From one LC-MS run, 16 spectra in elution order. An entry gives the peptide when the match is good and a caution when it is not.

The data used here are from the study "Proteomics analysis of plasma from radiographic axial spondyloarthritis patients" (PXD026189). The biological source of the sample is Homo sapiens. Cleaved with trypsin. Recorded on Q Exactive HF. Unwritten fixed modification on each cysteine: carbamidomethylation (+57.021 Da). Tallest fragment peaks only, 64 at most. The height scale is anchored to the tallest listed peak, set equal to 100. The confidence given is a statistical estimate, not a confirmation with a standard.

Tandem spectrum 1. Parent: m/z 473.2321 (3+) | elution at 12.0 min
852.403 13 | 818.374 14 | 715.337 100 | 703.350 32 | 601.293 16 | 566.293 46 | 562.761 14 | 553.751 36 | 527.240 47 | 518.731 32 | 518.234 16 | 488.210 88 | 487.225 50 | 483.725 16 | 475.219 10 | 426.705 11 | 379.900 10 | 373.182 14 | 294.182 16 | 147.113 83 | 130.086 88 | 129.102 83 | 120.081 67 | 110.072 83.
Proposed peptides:
1. RSEN[Deamidated]INHNSAFK, 70%
2. RSENIN[Deamidated]HNSAFK, 25%
Organism: Homo sapiens
Neutral mass: 1416.674 Da
Explained peaks for the first candidate:
* 715.337 = b6
* 488.210 = b4
* 130.086 = y1-NH3
* 129.102 = y1-H2O
* 110.072 = imm(H)
* 147.113 = y1
* 120.081 = imm(F)
* 527.240 = b9(2+)
* 566.293 = y5
* 553.751 = b10-H2O(2+)
* 703.350 = y6
* 518.731 = b9-NH3(2+)
* 518.234 = b9-H2O(2+)
* 294.182 = y2
* 483.725 = b8(2+)
* 601.293 = b5
* 373.182 = b3
* 562.761 = b10(2+)
* 852.403 = b7
* 426.705 = b7(2+)
* 475.219 = b8-NH3(2+)

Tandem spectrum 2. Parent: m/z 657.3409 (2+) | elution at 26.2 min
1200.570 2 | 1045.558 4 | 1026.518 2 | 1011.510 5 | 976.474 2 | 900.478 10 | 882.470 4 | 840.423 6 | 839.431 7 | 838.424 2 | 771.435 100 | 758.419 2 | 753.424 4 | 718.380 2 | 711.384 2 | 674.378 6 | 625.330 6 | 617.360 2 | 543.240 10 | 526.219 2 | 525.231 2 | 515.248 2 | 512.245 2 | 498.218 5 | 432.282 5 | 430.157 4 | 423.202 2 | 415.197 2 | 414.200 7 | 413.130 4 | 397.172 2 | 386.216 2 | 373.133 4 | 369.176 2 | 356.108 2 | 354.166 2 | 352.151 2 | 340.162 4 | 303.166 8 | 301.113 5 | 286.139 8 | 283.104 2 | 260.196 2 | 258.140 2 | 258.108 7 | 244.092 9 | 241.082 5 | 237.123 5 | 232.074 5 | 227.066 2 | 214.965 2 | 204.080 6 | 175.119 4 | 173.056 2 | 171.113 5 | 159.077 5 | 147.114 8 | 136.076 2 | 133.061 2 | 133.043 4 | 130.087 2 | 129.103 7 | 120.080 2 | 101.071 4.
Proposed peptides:
1. LGN[Deamidated]QEPGGQTALK, 98%
Elemental formula: C55H92N16O21
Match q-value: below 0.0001
Organism: Homo sapiens
Neutral mass: 1312.667 Da
Explained peaks:
* 771.435 = y8
* 543.240 = b5
* 900.478 = y9
* 244.092 = internal-N[Deamidated]Q
* 286.139 = b3
* 147.114 = y1
* 129.103 = y1-H2O
* 258.108 = internal-QE
* 414.200 = b4
* 674.378 = y7
* 301.113 = internal-GN[Deamidated]Q
* 1011.510 = y10-NH3
* 171.113 = b2
* 432.282 = y4
* 430.157 = internal-GN[Deamidated]QE
* 753.424 = y8-H2O
* 882.470 = y9-H2O
* 101.071 = imm(Q)
* 340.162 = internal-PGGQ
* 373.133 = internal-N[Deamidated]QE
* 173.056 = internal-GN[Deamidated]
* 525.231 = b5-H2O
* 130.087 = y1-NH3
* 526.219 = b5-NH3
* 512.245 = internal-PGGQTA
* 397.172 = b4-NH3
* 1200.570 = y12
* 515.248 = a5
* 617.360 = y6
* 258.140 = a3
* 260.196 = y2
* 386.216 = y8(2+)

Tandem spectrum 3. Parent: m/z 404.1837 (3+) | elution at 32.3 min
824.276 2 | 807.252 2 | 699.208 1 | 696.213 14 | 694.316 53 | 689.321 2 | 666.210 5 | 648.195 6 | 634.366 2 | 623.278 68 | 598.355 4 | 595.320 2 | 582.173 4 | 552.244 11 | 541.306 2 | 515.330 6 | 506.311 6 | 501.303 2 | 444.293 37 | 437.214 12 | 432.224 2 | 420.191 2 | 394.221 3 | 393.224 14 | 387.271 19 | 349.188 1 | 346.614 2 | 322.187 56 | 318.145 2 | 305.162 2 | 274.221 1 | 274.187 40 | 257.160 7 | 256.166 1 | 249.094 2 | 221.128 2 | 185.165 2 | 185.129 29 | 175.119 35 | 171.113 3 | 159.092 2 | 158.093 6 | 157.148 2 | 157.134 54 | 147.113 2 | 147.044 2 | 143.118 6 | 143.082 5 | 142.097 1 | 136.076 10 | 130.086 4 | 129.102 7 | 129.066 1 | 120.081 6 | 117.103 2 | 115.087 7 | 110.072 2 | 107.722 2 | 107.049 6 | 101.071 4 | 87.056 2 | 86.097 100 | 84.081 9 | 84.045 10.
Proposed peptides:
1. AAISGENAGLVR with an iron(III) ion in place of three protons (+52.911 Da); the site is not settled, 90%
Organism: Homo sapiens
Neutral mass: 1209.529 Da
Explained peaks:
* 86.097 = imm(L/I)
* 274.187 = y2
* 444.293 = y4
* 175.119 = y1
* 387.271 = y3
* 696.213 = b7
* 115.087 = a2
* 257.160 = y2-NH3
* 515.330 = y5
* 158.093 = y1-NH3
* 143.082 = b2
* 582.173 = b6
* 87.056 = imm(N)
* 807.252 = b9-NH3
* 824.276 = b9
* 256.166 = b3

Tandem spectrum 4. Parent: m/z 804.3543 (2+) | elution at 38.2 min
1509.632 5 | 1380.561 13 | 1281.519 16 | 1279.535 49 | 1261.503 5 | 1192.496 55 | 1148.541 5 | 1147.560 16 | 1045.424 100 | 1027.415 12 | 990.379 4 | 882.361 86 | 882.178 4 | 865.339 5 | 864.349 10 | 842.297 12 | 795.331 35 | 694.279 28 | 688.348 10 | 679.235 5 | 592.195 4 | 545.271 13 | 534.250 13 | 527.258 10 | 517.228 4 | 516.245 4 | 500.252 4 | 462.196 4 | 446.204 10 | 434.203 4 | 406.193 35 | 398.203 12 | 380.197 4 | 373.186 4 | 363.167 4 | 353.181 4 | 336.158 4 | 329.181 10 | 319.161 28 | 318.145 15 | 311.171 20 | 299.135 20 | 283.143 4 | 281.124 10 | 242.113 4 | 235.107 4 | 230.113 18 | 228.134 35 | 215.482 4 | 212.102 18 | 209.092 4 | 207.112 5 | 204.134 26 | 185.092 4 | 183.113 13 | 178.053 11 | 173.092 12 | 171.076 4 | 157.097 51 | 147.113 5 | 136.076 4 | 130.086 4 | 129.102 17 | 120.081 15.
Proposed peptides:
1. VGATSFYSTCQSN[Deamidated]GK, 99%
Elemental formula: C67H102N18O26S
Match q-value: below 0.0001
Organism: Homo sapiens
Neutral mass: 1606.694 Da
Explained peaks:
* 1045.424 = y9
* 882.361 = y8
* 1192.496 = y10
* 157.097 = b2
* 1279.535 = y11
* 795.331 = y7
* 228.134 = b3
* 406.193 = y4
* 319.161 = y3
* 694.279 = y6
* 204.134 = y2
* 311.171 = b4-H2O
* 230.113 = internal-GAT
* 212.102 = internal-GAT-H2O
* 129.102 = a2
* 120.081 = imm(F)
* 318.145 = internal-TSF-H2O
* 534.250 = y5
* 1380.561 = y12
* 545.271 = b6-H2O
* 1027.415 = y9-H2O
* 173.092 = internal-AT
* 398.203 = b5-H2O
* 329.181 = b4
* 864.349 = y8-H2O
* 207.112 = internal-SF-CO
* 865.339 = y8-NH3
* 1261.503 = y11-H2O
* 147.113 = y1
* 516.245 = y5-H2O
* 336.158 = internal-TSF
* 517.228 = y5-NH3
* 136.076 = imm(Y)
* 235.107 = internal-SF
* 130.086 = y1-NH3

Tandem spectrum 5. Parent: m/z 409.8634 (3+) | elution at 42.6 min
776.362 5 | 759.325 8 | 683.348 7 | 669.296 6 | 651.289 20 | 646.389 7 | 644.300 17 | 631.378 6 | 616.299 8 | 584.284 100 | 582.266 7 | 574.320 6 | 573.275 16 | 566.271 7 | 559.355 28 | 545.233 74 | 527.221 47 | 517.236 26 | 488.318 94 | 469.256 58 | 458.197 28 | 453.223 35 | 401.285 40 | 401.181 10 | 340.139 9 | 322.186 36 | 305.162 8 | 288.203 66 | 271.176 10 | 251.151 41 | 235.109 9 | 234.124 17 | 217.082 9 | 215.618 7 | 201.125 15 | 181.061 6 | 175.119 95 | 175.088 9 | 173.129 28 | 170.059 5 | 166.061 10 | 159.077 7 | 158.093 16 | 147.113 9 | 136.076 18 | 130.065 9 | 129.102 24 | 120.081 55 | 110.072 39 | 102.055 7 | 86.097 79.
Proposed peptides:
1. RQ[Deamidated]DGSVDFFR, 90%
Elemental formula: C53H78N16O18
Organism: Homo sapiens
Neutral mass: 1226.568 Da
Explained peaks:
* 584.284 = y4
* 175.119 = y1
* 545.233 = b5
* 469.256 = y3
* 120.081 = imm(F)
* 527.221 = b5-H2O
* 322.186 = y2
* 458.197 = b4
* 517.236 = a5
* 644.300 = b6
* 158.093 = y1-NH3
* 401.181 = b3
* 305.162 = y2-NH3
* 759.325 = b7
* 683.348 = y5
* 566.271 = y4-H2O

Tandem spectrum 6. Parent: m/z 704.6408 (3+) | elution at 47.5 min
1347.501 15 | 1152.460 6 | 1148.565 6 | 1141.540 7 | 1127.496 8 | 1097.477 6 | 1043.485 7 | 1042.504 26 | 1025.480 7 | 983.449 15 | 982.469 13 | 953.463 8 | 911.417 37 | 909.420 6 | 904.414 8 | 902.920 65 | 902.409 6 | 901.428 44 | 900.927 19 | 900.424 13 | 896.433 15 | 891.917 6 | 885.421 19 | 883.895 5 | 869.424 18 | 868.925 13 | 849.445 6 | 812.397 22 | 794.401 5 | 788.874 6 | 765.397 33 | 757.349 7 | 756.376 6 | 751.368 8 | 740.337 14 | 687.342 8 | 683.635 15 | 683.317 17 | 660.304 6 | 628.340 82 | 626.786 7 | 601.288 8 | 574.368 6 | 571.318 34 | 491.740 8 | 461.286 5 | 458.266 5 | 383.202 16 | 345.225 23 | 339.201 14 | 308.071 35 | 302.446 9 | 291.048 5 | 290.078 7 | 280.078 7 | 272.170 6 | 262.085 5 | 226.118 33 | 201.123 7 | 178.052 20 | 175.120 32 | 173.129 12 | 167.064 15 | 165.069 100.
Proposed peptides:
1. M[Oxidation]CPQLQQYEMHGPEGLR with a sodium ion in place of a proton (+21.982 Da) (unlocalised), 40%
2. another sequence or form, 60%
Neutral mass: 2110.901 Da
Explained peaks:
* 628.340 = y6
* 902.920 = y15(2+)
* 308.071 = b2
* 571.318 = y5
* 765.397 = y7
* 175.120 = y1
* 345.225 = y3
* 383.202 = y7(2+)
* 896.433 = y8
* 1347.501 = b10
* 339.201 = internal-PQL
* 280.078 = a2

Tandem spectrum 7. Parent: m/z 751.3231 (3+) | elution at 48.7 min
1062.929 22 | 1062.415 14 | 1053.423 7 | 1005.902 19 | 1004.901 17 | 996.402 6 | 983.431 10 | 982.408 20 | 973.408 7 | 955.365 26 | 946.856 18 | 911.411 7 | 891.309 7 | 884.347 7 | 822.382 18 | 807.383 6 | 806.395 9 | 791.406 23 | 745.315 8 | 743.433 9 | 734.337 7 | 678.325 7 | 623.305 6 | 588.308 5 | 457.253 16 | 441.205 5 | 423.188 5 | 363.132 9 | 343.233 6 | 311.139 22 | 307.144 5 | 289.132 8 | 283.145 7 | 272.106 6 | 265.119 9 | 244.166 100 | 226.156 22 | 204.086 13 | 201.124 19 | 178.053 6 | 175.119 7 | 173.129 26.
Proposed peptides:
1. KCSYTEDAQCIDGTIEVPK with a calcium ion in place of two protons (+37.947 Da) (unlocalised), 40%
2. another sequence or form, 60%
Neutral mass: 2250.947 Da
Explained peaks:
* 244.166 = y2
* 955.365 = b8
* 226.156 = y2-H2O
* 982.408 = y17(2+)
* 946.856 = b16-NH3(2+)
* 1004.901 = b17(2+)
* 1062.415 = y18(2+)
* 743.433 = y7
* 265.119 = internal-YT
* 289.132 = b2
* 745.315 = parent-H2O(3+)
* 1053.423 = b18(2+)
* 973.408 = y17-H2O(2+)
* 884.347 = b7
* 996.402 = b17-NH3(2+)
* 272.106 = b2-NH3
* 343.233 = y3

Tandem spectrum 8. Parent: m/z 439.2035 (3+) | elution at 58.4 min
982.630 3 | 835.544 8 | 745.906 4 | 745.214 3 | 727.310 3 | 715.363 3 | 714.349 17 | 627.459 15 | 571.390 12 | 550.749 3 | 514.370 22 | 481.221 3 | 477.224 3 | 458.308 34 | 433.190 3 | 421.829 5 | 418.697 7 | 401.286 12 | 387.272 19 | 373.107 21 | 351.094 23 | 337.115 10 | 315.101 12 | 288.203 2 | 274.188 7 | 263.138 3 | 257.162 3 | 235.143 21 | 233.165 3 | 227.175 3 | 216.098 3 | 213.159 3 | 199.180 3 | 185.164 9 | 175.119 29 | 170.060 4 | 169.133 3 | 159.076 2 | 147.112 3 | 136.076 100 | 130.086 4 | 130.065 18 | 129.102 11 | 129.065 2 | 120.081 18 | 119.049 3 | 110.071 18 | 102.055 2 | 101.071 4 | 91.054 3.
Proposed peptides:
1. TNFDNDIALVR + a calcium ion in place of two protons (+37.947 Da) (site open), 90%
Organism: Homo sapiens
Neutral mass: 1314.589 Da
Explained peaks:
* 458.308 = y4
* 175.119 = y1
* 387.272 = y3
* 120.081 = imm(F)
* 571.390 = y5
* 274.188 = y2
* 745.214 = b6
* 257.162 = y2-NH3
* 477.224 = y8(2+)
* 216.098 = b2

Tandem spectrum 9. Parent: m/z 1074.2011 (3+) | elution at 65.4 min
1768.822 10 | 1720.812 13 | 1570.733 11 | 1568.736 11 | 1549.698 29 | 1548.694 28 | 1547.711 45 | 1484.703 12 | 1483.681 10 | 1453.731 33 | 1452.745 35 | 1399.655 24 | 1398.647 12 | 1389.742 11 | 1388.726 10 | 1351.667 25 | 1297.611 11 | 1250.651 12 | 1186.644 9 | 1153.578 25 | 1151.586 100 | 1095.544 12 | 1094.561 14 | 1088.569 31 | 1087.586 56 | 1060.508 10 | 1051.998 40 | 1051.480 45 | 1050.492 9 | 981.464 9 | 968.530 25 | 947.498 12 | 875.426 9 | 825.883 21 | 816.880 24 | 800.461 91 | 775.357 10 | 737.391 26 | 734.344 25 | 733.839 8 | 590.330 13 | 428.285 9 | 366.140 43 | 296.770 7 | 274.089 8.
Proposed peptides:
1. HQGTITVN[Deamidated]EEGTQATTVTTVGFM[Oxidation]PLSTQVR, 70%
2. HQGTITVNEEGTQ[Deamidated]ATTVTTVGFM[Oxidation]PLSTQVR, 10%
3. HQ[Deamidated]GTITVNEEGTQATTVTTVGFM[Oxidation]PLSTQVR, 5%
4. another sequence or form, 15%
Organism: Homo sapiens
Neutral mass: 3219.581 Da
Explained peaks for the first candidate:
* 1151.586 = y10
* 800.461 = y7
* 1087.586 = y10-CH4SO
* 1452.745 = y13
* 737.391 = b7
* 734.344 = b14(2+)
* 1094.561 = y9
* 590.330 = y5
* 947.498 = y8
* 1250.651 = y11
* 1568.736 = b15
* 1768.822 = b17
* 981.464 = b9

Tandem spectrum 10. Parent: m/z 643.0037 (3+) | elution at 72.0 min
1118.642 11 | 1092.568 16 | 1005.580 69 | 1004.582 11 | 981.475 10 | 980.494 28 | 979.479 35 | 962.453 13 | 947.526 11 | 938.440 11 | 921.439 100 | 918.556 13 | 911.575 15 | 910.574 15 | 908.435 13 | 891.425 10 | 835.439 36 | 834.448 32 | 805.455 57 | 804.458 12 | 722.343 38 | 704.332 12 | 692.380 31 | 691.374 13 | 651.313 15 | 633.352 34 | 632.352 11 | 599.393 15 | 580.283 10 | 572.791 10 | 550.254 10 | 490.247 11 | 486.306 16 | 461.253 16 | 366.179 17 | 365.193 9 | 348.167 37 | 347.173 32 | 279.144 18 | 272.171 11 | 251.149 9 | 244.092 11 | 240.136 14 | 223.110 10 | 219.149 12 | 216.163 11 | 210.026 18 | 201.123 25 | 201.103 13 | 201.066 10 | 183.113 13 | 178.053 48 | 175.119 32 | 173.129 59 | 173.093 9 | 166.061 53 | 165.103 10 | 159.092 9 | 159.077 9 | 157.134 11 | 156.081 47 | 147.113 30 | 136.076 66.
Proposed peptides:
1. QHVVSVEEALLATGQW[Dioxidation]K, 85%
2. another sequence or form, 15%
Elemental formula: C85H135N23O28
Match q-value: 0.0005
Organism: Homo sapiens
Neutral mass: 1925.989 Da
Explained peaks:
* 722.343 = y6
* 348.167 = b3-NH3
* 835.439 = y7
* 979.479 = b9
* 347.173 = y2-H2O
* 147.113 = y1
* 1092.568 = b10
* 651.313 = y5
* 962.453 = b9-NH3
* 908.435 = b8
* 704.332 = y6-H2O
* 632.352 = b6-H2O
* 490.247 = b9(2+)
* 550.254 = y4
* 891.425 = b8-NH3
* 365.193 = b3
* 159.092 = imm(W)

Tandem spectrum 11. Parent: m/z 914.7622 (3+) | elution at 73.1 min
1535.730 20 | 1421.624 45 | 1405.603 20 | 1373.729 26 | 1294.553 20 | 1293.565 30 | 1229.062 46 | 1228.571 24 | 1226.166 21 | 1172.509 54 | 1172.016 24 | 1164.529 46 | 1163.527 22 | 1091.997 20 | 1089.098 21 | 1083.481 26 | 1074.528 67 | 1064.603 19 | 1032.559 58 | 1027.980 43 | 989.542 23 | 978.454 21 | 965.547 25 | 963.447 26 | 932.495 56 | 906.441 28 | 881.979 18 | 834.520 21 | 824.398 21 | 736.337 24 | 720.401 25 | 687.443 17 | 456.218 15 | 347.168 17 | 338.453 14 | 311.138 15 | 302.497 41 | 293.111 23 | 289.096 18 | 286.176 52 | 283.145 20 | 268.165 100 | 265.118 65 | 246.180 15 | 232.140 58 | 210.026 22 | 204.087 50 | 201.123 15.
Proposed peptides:
1. VSVLCQEN[Deamidated]YLIQEGEEITCKDGR picked at isotope +1, 90%
Elemental formula: C114H185N31O43S2
Organism: Homo sapiens
Neutral mass: 2741.265 Da (M+1 peak)
Explained peaks:
* 268.165 = b3-H2O
* 232.140 = y2
* 1172.509 = y19(2+) M+1
* 286.176 = b3
* 1229.062 = y20(2+) M+1
* 1164.529 = y10
* 1421.624 = y12
* 1027.980 = y17(2+)
* 1293.565 = y11
* 1083.481 = y18-NH3(2+)
* 963.447 = y16(2+)
* 1228.571 = y20(2+)
* 736.337 = y6
* 1172.016 = y19(2+)
* 824.398 = y14(2+)
* 978.454 = y8
* 1091.997 = y18(2+)
* 347.168 = y3

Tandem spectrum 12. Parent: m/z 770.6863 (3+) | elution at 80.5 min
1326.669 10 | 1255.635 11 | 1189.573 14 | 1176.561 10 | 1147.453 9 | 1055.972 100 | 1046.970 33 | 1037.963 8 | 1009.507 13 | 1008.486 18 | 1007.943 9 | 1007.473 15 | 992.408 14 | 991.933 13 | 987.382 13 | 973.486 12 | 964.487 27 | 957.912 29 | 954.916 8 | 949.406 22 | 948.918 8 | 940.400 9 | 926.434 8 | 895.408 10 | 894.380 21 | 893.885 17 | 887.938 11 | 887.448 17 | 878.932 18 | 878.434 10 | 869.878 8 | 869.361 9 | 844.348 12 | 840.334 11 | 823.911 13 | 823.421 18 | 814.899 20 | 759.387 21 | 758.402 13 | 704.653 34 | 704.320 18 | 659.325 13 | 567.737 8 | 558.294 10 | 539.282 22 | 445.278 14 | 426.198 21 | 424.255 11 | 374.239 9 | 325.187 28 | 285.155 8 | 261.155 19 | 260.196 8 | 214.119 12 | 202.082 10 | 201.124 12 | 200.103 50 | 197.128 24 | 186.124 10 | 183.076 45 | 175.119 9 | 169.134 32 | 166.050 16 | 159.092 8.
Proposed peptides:
1. AQPVQVAEGSEPDGFWEALGGK and a potassium ion in place of a proton (+37.956 Da), position not fixed by the fragments, 40%
2. another sequence or form, 60%
Neutral mass: 2309.037 Da
Explained peaks:
* 1055.972 = y20(2+)
* 200.103 = b2
* 183.076 = b2-NH3
* 704.653 = y20(3+) M+1
* 1046.970 = y20-H2O(2+)
* 957.912 = y18(2+)
* 325.187 = internal-QPV
* 964.487 = y9
* 949.406 = y18-NH3(2+)
* 894.380 = y17(2+) M+1
* 261.155 = y3
* 823.421 = b8
* 704.320 = y20(3+)
* 893.885 = y17(2+)
* 445.278 = y5
* 844.348 = y16(2+)
* 424.255 = internal-PVQV
* 186.124 = y2-H2O
* 1176.561 = b12-NH3
* 374.239 = y4
* 948.918 = y18-H2O(2+)
* 159.092 = imm(W)

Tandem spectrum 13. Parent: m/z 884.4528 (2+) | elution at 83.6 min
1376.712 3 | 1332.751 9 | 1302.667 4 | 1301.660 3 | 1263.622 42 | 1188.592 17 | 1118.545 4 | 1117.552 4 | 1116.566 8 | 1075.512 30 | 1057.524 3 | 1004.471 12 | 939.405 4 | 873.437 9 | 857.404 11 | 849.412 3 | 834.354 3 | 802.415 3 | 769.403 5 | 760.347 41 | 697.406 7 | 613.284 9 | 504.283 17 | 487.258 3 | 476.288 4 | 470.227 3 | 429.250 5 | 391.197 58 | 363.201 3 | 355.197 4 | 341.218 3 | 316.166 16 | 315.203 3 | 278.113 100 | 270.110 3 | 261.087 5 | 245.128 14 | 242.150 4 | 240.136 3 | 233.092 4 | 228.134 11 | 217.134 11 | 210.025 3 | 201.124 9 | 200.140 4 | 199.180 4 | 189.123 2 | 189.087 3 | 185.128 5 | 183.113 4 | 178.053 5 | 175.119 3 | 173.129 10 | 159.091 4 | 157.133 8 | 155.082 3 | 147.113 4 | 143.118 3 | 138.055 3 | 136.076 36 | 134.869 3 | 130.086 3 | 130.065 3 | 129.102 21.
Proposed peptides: none found
Neutral mass: 1766.891 Da

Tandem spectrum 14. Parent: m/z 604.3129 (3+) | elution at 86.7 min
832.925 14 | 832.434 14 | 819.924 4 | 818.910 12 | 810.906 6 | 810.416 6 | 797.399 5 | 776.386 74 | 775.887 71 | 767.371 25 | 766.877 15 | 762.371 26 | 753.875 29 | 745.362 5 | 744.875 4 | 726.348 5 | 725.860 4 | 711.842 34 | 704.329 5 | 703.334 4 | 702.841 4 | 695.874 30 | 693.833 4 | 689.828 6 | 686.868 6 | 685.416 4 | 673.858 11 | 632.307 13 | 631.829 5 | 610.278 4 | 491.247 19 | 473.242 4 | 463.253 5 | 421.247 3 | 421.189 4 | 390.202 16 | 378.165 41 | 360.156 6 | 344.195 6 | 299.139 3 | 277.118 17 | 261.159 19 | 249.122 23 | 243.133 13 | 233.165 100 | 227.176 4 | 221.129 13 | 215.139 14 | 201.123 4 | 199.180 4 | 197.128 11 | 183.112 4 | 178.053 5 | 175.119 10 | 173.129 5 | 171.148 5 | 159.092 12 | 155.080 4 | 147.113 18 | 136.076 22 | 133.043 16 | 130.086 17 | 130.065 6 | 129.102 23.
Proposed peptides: no reliable match
Neutral mass: 1809.917 Da

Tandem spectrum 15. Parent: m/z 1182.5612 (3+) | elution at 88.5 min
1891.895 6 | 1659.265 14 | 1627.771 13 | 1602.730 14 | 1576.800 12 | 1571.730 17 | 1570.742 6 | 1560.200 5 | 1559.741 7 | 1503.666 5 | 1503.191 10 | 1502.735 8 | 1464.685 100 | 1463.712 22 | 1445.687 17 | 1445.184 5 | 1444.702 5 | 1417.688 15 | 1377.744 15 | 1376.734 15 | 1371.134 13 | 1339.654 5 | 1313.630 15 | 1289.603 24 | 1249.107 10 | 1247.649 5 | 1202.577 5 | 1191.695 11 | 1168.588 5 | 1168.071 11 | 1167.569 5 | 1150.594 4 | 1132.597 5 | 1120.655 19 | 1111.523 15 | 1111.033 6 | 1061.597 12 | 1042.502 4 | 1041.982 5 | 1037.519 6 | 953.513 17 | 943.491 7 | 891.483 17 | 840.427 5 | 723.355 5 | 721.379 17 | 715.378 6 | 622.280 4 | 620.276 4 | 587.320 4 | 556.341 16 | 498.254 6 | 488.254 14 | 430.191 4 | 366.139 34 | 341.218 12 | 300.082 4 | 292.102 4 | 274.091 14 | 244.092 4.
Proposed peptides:
1. VQLSNDFDEYIM[Oxidation]AIEQ[Deamidated]TIKSGSDEVQVGQQR picked at isotope +1, 90%
Elemental formula: C150H238N40O57S
Organism: Homo sapiens
Neutral mass: 3544.662 Da (M+1 peak)
Explained peaks:
* 1289.603 = y12
* 1417.688 = y13
* 1313.630 = y23(2+)
* 1602.730 = y28(2+)
* 488.254 = y4
* 1659.265 = y29(2+)
* 1371.134 = y24(2+)
* 341.218 = b3
* 1168.071 = y21(2+) M+1
* 1249.107 = y22(2+)
* 943.491 = y8
* 1111.033 = y20(2+)
* 715.378 = y6
* 1037.519 = y19(2+)
* 1202.577 = y11
* 1167.569 = y21(2+)
* 430.191 = internal-LSND
* 587.320 = y5

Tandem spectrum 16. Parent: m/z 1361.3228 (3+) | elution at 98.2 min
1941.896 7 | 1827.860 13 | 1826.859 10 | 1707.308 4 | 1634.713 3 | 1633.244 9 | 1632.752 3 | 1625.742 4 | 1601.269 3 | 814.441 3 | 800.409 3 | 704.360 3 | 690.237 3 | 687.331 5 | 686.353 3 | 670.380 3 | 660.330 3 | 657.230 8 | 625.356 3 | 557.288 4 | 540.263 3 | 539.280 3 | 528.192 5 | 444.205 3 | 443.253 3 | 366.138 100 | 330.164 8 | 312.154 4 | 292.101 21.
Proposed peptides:
1. IDTINLFPATLFDAYM[Oxidation]VAQNPGEWMLSCQNLN[Deamidated]HLK, 25%
2. IDTINLFPATLFDAYM[Oxidation]VAQN[Deamidated]PGEWMLSCQNLNHLK, 10%
3. IDTINLFPATLFDAYM[Oxidation]VAQNPGEWMLSCQ[Deamidated]NLNHLK, 10%
4. IDTINLFPATLFDAYM[Oxidation]VAQNPGEWMLSCQN[Deamidated]LNHLK, 5%
5. another sequence or form, 50%
Neutral mass: 4080.947 Da
Explained peaks for the first candidate:
* 1827.860 = y15
* 1633.244 = y28(2+)
* 330.164 = b3
* 1941.896 = y16
* 312.154 = b3-H2O
* 557.288 = b5
* 670.380 = b6
* 539.280 = b5-H2O
* 800.409 = b7-NH3
* 625.356 = y5
* 444.205 = internal-DTIN
* 540.263 = b5-NH3
* 443.253 = b4